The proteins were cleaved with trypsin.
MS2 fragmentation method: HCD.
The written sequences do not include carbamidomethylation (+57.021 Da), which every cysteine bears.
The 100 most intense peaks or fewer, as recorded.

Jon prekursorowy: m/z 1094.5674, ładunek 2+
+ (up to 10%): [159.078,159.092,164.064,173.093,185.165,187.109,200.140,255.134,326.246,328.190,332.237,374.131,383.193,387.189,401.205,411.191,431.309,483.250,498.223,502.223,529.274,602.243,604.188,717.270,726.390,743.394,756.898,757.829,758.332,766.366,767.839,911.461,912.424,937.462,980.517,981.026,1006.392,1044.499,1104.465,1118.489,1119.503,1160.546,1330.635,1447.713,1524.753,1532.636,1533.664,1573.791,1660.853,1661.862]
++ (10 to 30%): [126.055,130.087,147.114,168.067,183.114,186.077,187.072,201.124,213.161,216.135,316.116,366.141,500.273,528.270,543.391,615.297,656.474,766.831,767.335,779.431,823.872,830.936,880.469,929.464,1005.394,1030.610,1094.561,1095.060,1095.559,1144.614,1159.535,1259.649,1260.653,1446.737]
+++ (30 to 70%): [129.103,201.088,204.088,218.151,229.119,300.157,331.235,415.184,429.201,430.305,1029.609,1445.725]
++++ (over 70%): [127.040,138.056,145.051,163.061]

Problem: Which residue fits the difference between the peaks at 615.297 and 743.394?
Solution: The gap equals 128.097 and corresponds to lysine (K), which has a residue mass of 128.095.

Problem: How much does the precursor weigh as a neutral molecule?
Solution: From (m/z − 1.00728) × 2 we get 2187.120 Da.

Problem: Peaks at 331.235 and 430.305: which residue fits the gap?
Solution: The spacing comes out at 99.070. That corresponds to valine (V), residue mass 99.068.

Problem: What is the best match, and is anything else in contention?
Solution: {"LDAEVSKWDDSGNDIIVLAK": "99%"}

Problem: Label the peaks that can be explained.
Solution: 129.103 (y1-H2O) | 130.087 (y1-NH3) | 147.114 (y1) | 159.078 (internal DA-CO) | 159.092 (imm. W) | 173.093 (internal AE-CO) | 185.165 (internal IV-CO) | 187.072 (internal DA) | 187.109 (internal VS) | 200.140 (y2-H2O) | 201.088 (internal AE) | 201.124 (a2) | 213.161 (internal IV) | 216.135 (internal SK) | 218.151 (y2) | 229.119 (b2) | 300.157 (b3) | 316.116 (internal DAE) | 326.246 (internal IIV) | 331.235 (y3) | 332.237 (y3 13C) | 374.131 (internal DSGN) | 387.189 (internal AEVS) | 401.205 (a4) | 411.191 (b4-H2O) | 415.184 (internal DAEV) | 429.201 (b4) | 430.305 (y4) | 431.309 (y4 13C) | 500.273 (a5) | 528.270 (b5) | 529.274 (b5 13C) | 543.391 (y5) | 615.297 (b6) | 656.474 (y6) | 743.394 (b7) | 757.829 (b14-H2O 2+) | 758.332 (b14-NH3 2+) | 766.831 (b14 2+) | 767.335 (b14 2+ 13C) | 767.839 (b14 2+ 13C2) | 830.936 (y15 2+) | 880.469 (y16 2+) | 911.461 (b8-H2O) | 929.464 (b8) | 980.517 (y18 2+) | 981.026 (y18 2+ 13C) | 1029.609 (y10) | 1030.610 (y10 13C) | 1044.499 (b9) | 1094.561 (p 2+) | 1095.060 (p 2+ 13C) | 1095.559 (p 2+ 13C2) | 1144.614 (y11) | 1159.535 (b10) | 1160.546 (b10 13C) | 1259.649 (y12) | 1260.653 (y12 13C) | 1445.725 (y13) | 1446.737 (y13 13C) | 1532.636 (b14) | 1660.853 (y15) | 1661.862 (y15 13C)

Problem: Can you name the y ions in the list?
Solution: y1, y2, y3, y4, y5, y6, y10, y11, y12, y13, y15, y16 and y18.